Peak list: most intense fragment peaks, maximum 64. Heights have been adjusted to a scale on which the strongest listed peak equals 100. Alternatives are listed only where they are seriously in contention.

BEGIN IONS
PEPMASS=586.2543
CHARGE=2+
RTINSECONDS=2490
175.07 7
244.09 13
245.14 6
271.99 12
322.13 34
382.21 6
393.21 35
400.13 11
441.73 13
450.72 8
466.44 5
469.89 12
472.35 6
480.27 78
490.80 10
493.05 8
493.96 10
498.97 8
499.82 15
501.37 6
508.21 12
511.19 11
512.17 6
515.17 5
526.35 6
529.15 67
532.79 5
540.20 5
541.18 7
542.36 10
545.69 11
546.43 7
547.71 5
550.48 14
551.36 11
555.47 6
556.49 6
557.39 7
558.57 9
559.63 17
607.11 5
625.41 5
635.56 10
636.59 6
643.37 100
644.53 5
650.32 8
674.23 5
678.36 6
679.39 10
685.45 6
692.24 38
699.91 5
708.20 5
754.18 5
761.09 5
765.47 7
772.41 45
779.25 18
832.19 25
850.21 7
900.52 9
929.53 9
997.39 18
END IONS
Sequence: [+27.9949]-GADQEYSAFR, fairly confident
PTMs: formylation on the N-terminus
Theoretical neutral mass: 1170.4942 Da
Precursor neutral mass: 1170.494 Da
Order not fixed by the main ion series: G1-A2
Identified fragments: 175.07 -> y1, 322.13 -> y2, 393.21 -> y3, 480.27 -> y4, 643.37 -> y5, 772.41 -> y6, 900.52 -> y7, 450.72 -> y7++, 508.21 -> y8++, 271.99 -> b3, 400.13 -> b4, 529.15 -> b5, 692.24 -> b6, 779.25 -> b7, 850.21 -> b8, 997.39 -> b9, 625.41 -> y5-H2O, 441.73 -> y7-H2O++, 382.21 -> b4-H2O, 511.19 -> b5-H2O, 674.23 -> b6-H2O, 244.09 -> a3, 644.53 -> y5 isotope

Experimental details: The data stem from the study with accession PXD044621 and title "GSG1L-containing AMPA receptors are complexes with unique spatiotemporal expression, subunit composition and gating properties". Sample origin: Rattus norvegicus. The study characterises AMPA receptor complexes containing the auxiliary subunit GSG1L in rat brain. GSG1L-containing complexes were affinity purified from solubilized brain membranes of wild-type rats with three anti-GSG1L antibodies, with GSG1L knockout brain as negative control, and co-purified proteins were quantified by LC-MS/MS. Conditions of this sample: material: brain membranes; extract: affinity purified protein complexes, in-gel tryptic digest. Proteins were digested with trypsin. Which instrument? LTQ Orbitrap Elite. MS2 resolution: low (0.5 m/z tolerance).